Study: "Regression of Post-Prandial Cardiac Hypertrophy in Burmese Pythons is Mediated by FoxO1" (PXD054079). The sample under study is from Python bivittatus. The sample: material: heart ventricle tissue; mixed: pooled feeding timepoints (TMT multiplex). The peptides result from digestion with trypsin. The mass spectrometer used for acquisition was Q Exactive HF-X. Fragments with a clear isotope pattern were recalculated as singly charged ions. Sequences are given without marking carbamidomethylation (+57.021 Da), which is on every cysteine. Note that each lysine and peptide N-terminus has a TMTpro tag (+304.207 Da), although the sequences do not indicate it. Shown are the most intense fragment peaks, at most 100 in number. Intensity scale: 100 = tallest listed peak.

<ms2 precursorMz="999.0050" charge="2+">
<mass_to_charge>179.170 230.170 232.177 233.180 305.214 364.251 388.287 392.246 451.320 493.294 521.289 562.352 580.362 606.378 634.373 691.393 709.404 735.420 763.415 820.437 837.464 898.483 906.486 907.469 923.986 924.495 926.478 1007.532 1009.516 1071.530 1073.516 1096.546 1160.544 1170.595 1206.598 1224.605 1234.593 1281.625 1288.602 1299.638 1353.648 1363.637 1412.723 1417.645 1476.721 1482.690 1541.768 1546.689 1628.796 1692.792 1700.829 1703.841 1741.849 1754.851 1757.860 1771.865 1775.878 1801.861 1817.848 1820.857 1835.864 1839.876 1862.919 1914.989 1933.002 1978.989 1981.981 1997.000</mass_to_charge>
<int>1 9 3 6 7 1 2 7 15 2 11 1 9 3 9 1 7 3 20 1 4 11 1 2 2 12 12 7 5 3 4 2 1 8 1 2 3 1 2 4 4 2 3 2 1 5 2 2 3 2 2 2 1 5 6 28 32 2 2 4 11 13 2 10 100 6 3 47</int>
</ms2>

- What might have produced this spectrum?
  SELEYM(ox)SQEEK
Chance of being right: 0.99

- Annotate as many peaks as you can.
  {"305.214": "tag ion", "364.251": "a1", "392.246": "b1", "451.320": "y1", "493.294": "a2", "521.289": "b2", "562.352": "y2-H2O", "580.362": "y2", "606.378": "a3", "634.373": "b3", "691.393": "y3-H2O", "709.404": "y3", "735.420": "a4", "763.415": "b4", "820.437": "y4-NH3", "837.464": "y4", "898.483": "a5", "906.486": "y5-H2O", "907.469": "y5-NH3", "924.495": "y5", "926.478": "b5", "1007.532": "y6-CH4SO", "1009.516": "b6-CH4SO", "1071.530": "y6", "1073.516": "b6", "1096.546": "b7-CH4SO", "1160.544": "b7", "1170.595": "y7-CH4SO", "1224.605": "b8-CH4SO", "1234.593": "y7", "1288.602": "b8", "1299.638": "y8-CH4SO", "1353.648": "b9-CH4SO", "1363.637": "y8", "1412.723": "y9-CH4SO", "1417.645": "b9", "1476.721": "y9", "1482.690": "b10-CH4SO", "1541.768": "y10-CH4SO", "1546.689": "b10", "1997.000": "p"}

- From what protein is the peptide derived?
  Titin (TTN, A0A9F5I8Y1), residues 31515 to 31525.

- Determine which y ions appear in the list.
  y1, y2, y3, y4, y5, y6, y7, y8 and y9.

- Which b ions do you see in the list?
  b1, b2, b3, b4, b5, b6, b7, b8, b9 and b10.